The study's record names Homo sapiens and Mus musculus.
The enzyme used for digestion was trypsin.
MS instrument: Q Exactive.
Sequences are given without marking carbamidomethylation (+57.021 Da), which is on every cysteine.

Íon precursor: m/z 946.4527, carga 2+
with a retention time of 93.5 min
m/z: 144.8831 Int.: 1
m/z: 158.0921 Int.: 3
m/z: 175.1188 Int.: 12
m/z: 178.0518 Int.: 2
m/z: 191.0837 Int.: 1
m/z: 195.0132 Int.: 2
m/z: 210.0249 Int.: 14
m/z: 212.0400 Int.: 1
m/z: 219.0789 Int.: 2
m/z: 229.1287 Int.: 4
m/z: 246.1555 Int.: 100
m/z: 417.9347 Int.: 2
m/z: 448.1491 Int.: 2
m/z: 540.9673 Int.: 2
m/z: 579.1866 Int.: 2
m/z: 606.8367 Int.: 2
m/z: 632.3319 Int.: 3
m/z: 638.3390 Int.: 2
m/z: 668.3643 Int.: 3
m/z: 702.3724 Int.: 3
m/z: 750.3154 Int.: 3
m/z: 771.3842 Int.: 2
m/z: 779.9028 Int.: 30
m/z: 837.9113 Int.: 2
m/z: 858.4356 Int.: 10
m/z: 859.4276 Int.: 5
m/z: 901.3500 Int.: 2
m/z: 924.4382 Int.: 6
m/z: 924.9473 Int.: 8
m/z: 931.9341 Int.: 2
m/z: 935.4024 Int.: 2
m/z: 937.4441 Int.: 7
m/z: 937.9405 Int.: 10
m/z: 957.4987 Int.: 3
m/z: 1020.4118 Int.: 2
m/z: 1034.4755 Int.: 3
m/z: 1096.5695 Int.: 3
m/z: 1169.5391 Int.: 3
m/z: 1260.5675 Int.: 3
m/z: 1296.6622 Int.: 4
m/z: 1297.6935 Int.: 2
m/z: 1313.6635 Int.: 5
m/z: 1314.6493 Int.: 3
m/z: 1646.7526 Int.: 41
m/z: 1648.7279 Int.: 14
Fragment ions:
y1: 175.1188
y2: 246.1555
y6: 632.3319
y8: 858.4356
y9: 957.4987
y11++: 606.8367
y14++: 779.9028
b2: 219.0789
b4: 448.1491
b5: 579.1866
b8: 935.4024
b9: 1034.4755
b11: 1260.5675
b15: 1646.7526
y1-NH3: 158.0921
y2-NH3: 229.1287
y10-NH3: 1096.5695
y14-NH3++: 771.3842
a2: 191.0837
precursor-H2O++: 937.4441
precursor-NH3++: 937.9405
Proposed peptide: SMDNMTVRVPETVADAR (prob. 99%)
Formula: C76H130N24O28S2 | Theoretical neutral mass: 1890.8928 Da | Precursor error: -1.0 ppm | Matched intensity: 73% | Bond coverage: 10 of 16 | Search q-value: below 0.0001 | Taxon: Homo sapiens | Neutral mass: 1890.891 Da | Order taken from the database: S1-M2, V7-R8, P10-E11, T12-D15